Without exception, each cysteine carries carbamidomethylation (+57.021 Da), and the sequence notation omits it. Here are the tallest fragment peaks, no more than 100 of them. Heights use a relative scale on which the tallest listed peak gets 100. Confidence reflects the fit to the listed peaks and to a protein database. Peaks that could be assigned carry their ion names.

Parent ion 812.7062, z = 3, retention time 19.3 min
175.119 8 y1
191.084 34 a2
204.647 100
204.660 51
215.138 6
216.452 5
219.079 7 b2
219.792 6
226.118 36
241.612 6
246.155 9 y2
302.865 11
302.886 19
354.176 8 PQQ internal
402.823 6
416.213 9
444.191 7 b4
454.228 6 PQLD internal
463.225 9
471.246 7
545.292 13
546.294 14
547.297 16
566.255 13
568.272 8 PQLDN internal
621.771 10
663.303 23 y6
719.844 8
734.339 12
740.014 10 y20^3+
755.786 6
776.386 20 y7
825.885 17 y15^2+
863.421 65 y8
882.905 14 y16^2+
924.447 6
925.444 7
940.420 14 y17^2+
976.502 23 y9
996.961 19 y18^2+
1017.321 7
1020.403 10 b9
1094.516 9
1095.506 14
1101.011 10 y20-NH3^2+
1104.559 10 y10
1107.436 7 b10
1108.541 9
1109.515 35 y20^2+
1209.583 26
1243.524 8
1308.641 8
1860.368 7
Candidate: M(ox)APQLDNPDSPQQISISNSEAR plus a sodium ion in place of a proton (+21.982 Da), site not determined
Confidence: strong, 90%
Species: Mus musculus

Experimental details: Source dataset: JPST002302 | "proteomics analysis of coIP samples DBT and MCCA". The sample under study is from Mus musculus. Recorded for this sample: treatment: anti-MCCA antibody pull-down. The sample was digested using trypsin. The instrument in this experiment was Q Exactive; ions were fragmented by HCD.